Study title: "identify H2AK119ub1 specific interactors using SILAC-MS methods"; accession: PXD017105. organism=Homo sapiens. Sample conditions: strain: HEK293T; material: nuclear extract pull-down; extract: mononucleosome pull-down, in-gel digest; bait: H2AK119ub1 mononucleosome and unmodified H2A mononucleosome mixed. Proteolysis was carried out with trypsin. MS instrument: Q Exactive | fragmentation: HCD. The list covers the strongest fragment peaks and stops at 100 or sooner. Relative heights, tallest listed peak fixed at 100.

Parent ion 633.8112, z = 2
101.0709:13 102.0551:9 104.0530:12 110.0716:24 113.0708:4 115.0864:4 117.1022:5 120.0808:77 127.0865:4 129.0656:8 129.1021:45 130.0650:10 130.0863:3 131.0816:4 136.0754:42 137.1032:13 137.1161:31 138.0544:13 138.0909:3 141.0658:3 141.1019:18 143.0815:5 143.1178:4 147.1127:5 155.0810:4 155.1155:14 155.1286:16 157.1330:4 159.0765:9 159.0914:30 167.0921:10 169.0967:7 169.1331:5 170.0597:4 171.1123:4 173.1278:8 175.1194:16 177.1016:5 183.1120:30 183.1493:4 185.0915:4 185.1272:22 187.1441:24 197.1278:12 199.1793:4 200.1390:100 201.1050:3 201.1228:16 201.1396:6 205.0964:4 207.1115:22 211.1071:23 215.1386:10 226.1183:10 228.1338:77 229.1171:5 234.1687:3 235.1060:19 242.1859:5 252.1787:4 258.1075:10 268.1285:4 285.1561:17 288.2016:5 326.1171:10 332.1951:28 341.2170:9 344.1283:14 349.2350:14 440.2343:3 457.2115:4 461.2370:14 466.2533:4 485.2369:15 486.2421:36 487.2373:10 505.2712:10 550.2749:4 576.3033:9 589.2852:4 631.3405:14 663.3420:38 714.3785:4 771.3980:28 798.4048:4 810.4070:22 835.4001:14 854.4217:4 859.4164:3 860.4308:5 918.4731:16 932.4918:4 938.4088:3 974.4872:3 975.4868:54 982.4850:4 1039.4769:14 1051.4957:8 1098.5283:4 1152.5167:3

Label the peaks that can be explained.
{"y1+ +R[+10.0083]": 185.1272, "y2+ +F": 332.1951, "y3+ +E": 461.2370, "y5+ +GI": 631.3405, "y7+ +GM[+15.9949]": 835.4001, "y9+ +GF": 1039.4769, "b2+ +NL": 228.1338, "b3+ +G": 285.1561, "y6-CH4SO+": 714.3785, "y7-CH4SO+": 771.3980, "y8-CH4SO+": 918.4731, "y9-CH4SO+": 975.4868, "b2-NH3+": 211.1071, "b3-NH3+": 268.1285, "a2+": 200.1390, "imm(E)": 102.0551, "imm(M)": 104.0530, "imm(F)": 120.0808}

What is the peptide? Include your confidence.
NLGFGM[+15.9949]GIEFR[+10.0083] (0.99)

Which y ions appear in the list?
y1, y2, y3, y5, y7 and y9.

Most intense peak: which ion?
The signal at m/z 200.1390 corresponds to a2+, namely the first 2 residues (NL), charge 1+, minus CO.